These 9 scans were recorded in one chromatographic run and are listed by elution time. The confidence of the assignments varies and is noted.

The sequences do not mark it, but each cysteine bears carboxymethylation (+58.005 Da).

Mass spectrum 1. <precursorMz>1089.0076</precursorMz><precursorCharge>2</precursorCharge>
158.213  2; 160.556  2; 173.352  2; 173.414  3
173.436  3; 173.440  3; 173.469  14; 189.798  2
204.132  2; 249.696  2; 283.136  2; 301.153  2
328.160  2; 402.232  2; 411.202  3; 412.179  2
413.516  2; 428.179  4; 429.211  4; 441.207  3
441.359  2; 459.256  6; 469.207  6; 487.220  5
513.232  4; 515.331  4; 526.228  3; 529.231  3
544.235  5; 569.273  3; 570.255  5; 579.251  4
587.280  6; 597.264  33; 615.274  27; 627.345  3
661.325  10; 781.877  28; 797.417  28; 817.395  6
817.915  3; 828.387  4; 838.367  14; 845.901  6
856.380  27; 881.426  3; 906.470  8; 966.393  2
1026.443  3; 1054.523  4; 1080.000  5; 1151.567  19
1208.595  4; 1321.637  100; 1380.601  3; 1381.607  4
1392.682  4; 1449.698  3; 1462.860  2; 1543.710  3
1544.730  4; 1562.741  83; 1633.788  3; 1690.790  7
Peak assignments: [(204.13, "y2"), (402.23, "y4"), (459.26, "y5"), (627.35, "y7"), (797.42, "y9"), (1054.52, "y12"), (1151.57, "y13"), (1208.60, "y14"), (1321.64, "y15"), (661.33, "y15^2"), (1392.68, "y16"), (1449.70, "y17"), (1562.74, "y18"), (781.88, "y18^2"), (1633.79, "y19"), (817.40, "y19^2"), (1690.79, "y20"), (845.90, "y20^2"), (881.43, "y21^2"), (487.22, "b6"), (544.24, "b7"), (615.27, "b8"), (856.38, "b11"), (1026.44, "b13"), (1380.60, "b17"), (1544.73, "y18-18"), (469.21, "b6-18"), (526.23, "b7-18"), (597.26, "b8-18"), (838.37, "b11-18"), (587.28, "a8"), (828.39, "a11"), (1080.00, "p-18^2"), (301.15, "int. TGAA"), (428.18, "int. P[Oxidation]GSP[Oxidation]G"), (1381.61, "b17 iso1")]
Best match: GETGAAGAP[Oxidation]GAP[Oxidation]GPP[Oxidation]GSP[Oxidation]GPAGPTGK (leaning, 75%)

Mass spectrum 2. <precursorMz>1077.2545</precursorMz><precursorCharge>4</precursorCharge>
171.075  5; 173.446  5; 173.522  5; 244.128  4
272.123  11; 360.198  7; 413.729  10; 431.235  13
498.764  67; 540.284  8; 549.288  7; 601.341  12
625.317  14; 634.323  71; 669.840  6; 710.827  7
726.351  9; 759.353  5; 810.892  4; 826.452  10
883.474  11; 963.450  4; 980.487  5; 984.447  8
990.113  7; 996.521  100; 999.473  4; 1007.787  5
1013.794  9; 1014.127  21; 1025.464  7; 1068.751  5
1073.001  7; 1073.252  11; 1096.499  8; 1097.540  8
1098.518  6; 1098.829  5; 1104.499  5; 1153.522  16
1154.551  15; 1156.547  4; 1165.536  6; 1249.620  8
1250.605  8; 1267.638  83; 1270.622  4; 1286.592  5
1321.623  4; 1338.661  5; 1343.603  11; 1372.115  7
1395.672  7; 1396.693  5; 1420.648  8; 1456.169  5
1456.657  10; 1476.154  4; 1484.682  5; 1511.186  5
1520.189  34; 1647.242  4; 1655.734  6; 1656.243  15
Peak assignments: none made
Best match: unassigned

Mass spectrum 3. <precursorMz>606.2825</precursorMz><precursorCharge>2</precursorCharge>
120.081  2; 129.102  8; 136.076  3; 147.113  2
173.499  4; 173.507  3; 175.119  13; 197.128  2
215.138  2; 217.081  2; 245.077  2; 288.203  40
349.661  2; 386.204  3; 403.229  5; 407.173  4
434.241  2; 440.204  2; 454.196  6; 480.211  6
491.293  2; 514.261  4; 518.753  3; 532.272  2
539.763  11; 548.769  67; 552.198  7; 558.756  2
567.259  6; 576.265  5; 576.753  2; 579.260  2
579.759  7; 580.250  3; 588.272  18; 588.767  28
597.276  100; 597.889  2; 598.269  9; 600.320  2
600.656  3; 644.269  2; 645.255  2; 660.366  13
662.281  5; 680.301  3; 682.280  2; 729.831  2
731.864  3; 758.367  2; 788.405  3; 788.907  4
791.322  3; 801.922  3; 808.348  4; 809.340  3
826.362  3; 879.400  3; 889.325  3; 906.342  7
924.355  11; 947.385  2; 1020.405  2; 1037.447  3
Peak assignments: [(175.12, "y1"), (288.20, "y2"), (403.23, "y3"), (532.27, "y4"), (660.37, "y5"), (407.17, "y6^2"), (548.77, "y9^2"), (552.20, "b5"), (809.34, "b7"), (924.36, "b8"), (1037.45, "b9"), (386.20, "y3-17"), (514.26, "y4-18"), (539.76, "y9-18^2"), (662.28, "b6-18"), (791.32, "b7-18"), (906.34, "b8-18"), (597.28, "p-18^2"), (217.08, "int. ED-28"), (245.08, "int. ED")]
Best match: DGIIDKEDLR with a calcium ion in place of two protons (+37.947 Da); the site is not settled (fairly confident, 90%)

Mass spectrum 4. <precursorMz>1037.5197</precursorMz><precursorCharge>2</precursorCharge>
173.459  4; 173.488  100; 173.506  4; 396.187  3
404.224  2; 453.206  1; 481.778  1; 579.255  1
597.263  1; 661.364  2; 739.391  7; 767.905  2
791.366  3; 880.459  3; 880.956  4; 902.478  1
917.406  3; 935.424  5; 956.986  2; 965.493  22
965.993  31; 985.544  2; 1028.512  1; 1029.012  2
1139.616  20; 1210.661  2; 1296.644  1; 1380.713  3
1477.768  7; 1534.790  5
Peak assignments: [(404.22, "y4"), (661.36, "y7"), (985.54, "y11"), (1139.62, "y13"), (1210.66, "y14"), (1380.71, "y16"), (1477.77, "y17"), (739.39, "y17^2"), (1534.79, "y18"), (767.91, "y18^2"), (880.46, "y20^2"), (965.49, "y22^2"), (597.26, "b7"), (935.42, "b11"), (956.99, "y22-17^2"), (579.26, "b7-18"), (917.41, "b11-18"), (1028.51, "p-18^2"), (1029.01, "p-17^2"), (396.19, "int. P[Oxidation]GPQ"), (453.21, "int. P[Oxidation]GPQG"), (880.96, "y20^2 iso1"), (965.99, "y22^2 iso1")]
Best match: GSP[Oxidation]GPQGPP[Oxidation]GAPGPGGISGITGAR (tentative, 40%)

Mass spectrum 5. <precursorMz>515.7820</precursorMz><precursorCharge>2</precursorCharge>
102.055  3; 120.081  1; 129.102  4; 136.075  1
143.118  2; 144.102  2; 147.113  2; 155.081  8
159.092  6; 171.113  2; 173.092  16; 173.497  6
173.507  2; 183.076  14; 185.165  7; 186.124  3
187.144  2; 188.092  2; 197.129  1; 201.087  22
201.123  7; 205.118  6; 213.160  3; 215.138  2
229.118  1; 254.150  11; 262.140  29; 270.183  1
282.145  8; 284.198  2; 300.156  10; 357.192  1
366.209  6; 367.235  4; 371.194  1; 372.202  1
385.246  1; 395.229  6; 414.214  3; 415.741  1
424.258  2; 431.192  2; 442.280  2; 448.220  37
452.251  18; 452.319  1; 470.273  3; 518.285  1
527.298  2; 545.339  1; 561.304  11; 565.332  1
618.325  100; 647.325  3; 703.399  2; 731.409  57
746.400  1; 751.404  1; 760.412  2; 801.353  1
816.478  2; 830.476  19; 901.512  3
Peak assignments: [(147.11, "y1"), (731.41, "y5"), (366.21, "y5^2"), (830.48, "y6"), (415.74, "y6^2"), (901.51, "y7"), (201.09, "b2"), (300.16, "b3"), (129.10, "y1-18"), (183.08, "b2-18"), (282.15, "b3-18"), (102.06, "a1"), (173.09, "a2"), (357.19, "int. AVW"), (159.09, "immonium W")]
Best match: EAVWEK[Formyl]IK (leaning, 80%)

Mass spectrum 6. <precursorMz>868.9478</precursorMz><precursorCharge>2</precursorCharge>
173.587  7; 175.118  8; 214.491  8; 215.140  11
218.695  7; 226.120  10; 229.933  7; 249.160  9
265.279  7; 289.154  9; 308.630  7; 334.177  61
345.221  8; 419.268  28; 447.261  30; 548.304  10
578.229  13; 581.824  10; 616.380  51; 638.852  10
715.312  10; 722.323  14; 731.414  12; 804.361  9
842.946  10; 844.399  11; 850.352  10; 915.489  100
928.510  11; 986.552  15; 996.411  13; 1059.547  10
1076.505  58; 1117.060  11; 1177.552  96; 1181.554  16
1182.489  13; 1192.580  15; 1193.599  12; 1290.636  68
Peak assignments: [(175.12, "y1"), (345.22, "y3"), (616.38, "y6"), (731.41, "y7"), (915.49, "y9"), (1076.51, "y10"), (1177.55, "y11"), (1290.64, "y12"), (334.18, "b3"), (447.26, "b4"), (419.27, "a4"), (215.14, "int. LT")]
Best match: LGYILTCPSN[Deamidated]LGTGLR (confident, 99%)
Molecular formula: C76H125N19O25S

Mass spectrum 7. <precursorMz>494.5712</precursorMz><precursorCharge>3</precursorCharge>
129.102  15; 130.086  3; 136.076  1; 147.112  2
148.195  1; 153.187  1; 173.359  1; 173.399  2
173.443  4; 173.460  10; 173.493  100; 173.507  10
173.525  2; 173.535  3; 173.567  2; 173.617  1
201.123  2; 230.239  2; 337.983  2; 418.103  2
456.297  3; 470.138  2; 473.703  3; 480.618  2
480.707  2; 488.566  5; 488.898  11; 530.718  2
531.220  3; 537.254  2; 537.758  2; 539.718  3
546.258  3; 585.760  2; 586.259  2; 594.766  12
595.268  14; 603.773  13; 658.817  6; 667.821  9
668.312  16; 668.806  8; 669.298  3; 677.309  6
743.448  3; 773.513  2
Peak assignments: [(147.11, "y1"), (546.26, "y8^2"), (667.82, "y10^2"), (473.70, "b7^2"), (603.77, "b9^2"), (668.31, "b10^2"), (129.10, "y1-18"), (130.09, "y1-17"), (480.71, "y7-18^2"), (537.25, "y8-18^2"), (658.82, "y10-18^2"), (594.77, "b9-18^2"), (595.27, "b9-17^2"), (488.57, "p-18^3"), (488.90, "p-17^3"), (537.76, "y8-18^2 iso1")]
Best match: FKDIFQEIFEK and a calcium ion in place of two protons (+37.947 Da), position not fixed by the fragments (fairly confident, 90%)

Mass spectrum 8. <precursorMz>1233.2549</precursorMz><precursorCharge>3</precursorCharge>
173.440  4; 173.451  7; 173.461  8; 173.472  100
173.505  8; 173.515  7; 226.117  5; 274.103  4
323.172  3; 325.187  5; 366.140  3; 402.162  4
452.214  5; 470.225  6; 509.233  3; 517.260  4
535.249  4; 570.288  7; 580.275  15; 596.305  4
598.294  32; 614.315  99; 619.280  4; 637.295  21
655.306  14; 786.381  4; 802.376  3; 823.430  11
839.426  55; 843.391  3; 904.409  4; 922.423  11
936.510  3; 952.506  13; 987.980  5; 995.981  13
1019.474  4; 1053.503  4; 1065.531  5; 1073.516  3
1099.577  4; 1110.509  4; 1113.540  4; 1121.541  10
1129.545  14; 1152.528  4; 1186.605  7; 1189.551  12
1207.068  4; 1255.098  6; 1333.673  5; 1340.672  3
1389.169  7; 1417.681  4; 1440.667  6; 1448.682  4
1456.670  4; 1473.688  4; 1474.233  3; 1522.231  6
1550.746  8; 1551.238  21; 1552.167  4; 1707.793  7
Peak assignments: [(517.26, "y4"), (614.32, "y5"), (839.43, "y7"), (952.51, "y8"), (1099.58, "y9"), (1186.61, "y10"), (1333.67, "y11"), (1448.68, "y12"), (995.98, "y18^2"), (1121.54, "y21^2"), (1255.10, "y24^2"), (1473.69, "y29^2"), (1522.23, "y30^2"), (1550.75, "y31^2"), (274.10, "b3"), (402.16, "b5"), (655.31, "b8"), (922.42, "b11"), (1019.47, "b12"), (1189.55, "b14"), (1456.67, "b17"), (1707.79, "b20"), (596.31, "y5-18"), (580.28, "b7-18"), (637.30, "b8-18"), (904.41, "b11-18"), (226.12, "int. PQ"), (323.17, "int. PQP"), (325.19, "int. AGPV"), (535.25, "int. PP[Oxidation]GPP[Oxidation]G"), (1551.24, "y31^2 iso1")]
Best match: TGDAGPVGPP[Oxidation]GPP[Oxidation]GPP[Oxidation]GPPGPPSGGFDFSFLPQPP[Oxidation]QEK (doubtful, 20%) / TGDAGPVGPP[Oxidation]GPP[Oxidation]GPPGPP[Oxidation]GPPSGGFDFSFLPQPP[Oxidation]QEK (doubtful, 15%)
Same sequence; the site is what is uncertain.

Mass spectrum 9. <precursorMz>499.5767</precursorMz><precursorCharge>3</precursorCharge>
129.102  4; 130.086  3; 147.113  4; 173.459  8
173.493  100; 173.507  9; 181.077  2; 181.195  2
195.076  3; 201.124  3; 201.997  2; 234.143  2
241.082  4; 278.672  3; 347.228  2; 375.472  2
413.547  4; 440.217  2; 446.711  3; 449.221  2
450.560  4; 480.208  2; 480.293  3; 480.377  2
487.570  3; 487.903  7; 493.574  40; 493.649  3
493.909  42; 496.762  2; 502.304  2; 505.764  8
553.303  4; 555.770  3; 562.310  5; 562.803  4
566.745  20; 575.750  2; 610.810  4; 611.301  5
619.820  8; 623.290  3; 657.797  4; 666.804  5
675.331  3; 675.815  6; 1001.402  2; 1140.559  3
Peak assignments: [(147.11, "y1"), (234.14, "y2"), (347.23, "y3"), (449.22, "y9^2"), (505.76, "y10^2"), (562.31, "y11^2"), (619.82, "y12^2"), (413.55, "y12^3"), (129.10, "y1-18"), (130.09, "y1-17"), (440.22, "y9-18^2"), (496.76, "y10-18^2"), (553.30, "y11-18^2"), (610.81, "y12-18^2"), (611.30, "y12-17^2"), (675.33, "y13-18^2"), (241.08, "b2-18"), (493.57, "p-18^3"), (201.12, "int. LS"), (493.91, "p-18^3 iso1")]
Best match: EEDLLAAIAADLSK and a calcium ion in place of two protons (+37.947 Da), position not fixed by the fragments (fairly confident, 90%)

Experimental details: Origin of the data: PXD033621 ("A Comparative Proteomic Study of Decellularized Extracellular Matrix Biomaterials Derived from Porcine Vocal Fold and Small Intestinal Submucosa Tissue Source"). The sample was taken from Sus scrofa. Experimental condition: material: vocal fold; treatment: native (not decellularized). The peptides come from proteins digested with trypsin. Mass spectrometer: Orbitrap Fusion.